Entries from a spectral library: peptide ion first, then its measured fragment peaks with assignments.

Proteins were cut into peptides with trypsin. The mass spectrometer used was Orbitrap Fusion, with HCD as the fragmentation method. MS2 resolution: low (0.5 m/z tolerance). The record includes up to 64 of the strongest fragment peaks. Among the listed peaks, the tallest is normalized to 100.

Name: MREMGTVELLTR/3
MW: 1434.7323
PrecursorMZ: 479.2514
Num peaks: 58
129.04 26
130.14 17
136.09 33
175.04 52 y1
183.04 17
187.14 72
201.08 26
207.12 27
215.09 34
229.11 15
274.71 23 b4++
276.23 35 y2
310.15 11
315.20 11
323.73 14
359.28 13
380.25 30
389.25 64 y3
417.15 10 b3
451.24 9
456.30 25
472.39 16
502.32 69 y4
503.23 15 y4 iso1
504.91 100
543.31 27
548.28 90 b4
549.26 23 b4 iso1
605.17 23 b5
613.32 21 y5-H2O
629.32 21
631.29 90 y5
632.25 29 y5 iso1
688.21 36 b6-H2O
706.23 45 b6
707.23 17 b6 iso1
729.33 32
730.31 22
757.24 42
777.25 15
805.25 22 b7
806.35 9 b7 iso1
814.43 8 y7-NH3
860.32 8
888.35 7 y8
889.38 3 y8 iso1
906.39 6 a8
911.40 21
912.39 10
916.45 5 b8-H2O
934.33 29 b8
935.40 12 b8 iso1
1008.52 5
1009.52 4
1047.40 4 b9
1048.44 2 b9 iso1
1070.50 1
1090.51 1
Certainty: 0.99